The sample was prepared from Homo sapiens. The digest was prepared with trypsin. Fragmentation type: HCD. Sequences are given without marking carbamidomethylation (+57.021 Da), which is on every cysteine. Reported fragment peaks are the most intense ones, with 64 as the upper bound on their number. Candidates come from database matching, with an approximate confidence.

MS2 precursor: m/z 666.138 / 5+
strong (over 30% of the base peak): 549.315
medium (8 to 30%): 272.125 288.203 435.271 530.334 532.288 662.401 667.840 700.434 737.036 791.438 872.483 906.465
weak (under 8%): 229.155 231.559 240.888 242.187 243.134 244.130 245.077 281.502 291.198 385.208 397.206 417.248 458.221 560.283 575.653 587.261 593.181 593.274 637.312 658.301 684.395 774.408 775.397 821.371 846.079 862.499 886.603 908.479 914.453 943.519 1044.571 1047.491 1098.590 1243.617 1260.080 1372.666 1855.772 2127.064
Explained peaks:
243.13  internal EL
244.13  b2
245.08  internal DE
288.20  y2
435.27  y3
458.22  b4
532.29  y4-NH3
549.32  y4
587.26  b5
658.30  b6
662.40  y5
774.41  y6-NH3
791.44  y6
821.37  b7
846.08  b22+++
906.47  y7
1260.08  b22-NH3++
Candidate: KDVDEAYMNKVELESRLEGLTDEINFLR, probability 90%
Modifications: none
Calculated mass: 3325.6500 Da
Share of listed intensity explained: 56%
From protein: Keratin, type II cytoskeletal 8 (KRT8, P05787)
Residues: 198-225
Neutral mass: 3325.654 Da
Order not shown by the fragments: K1-D2, V3-D4, M8-T21, L27-R28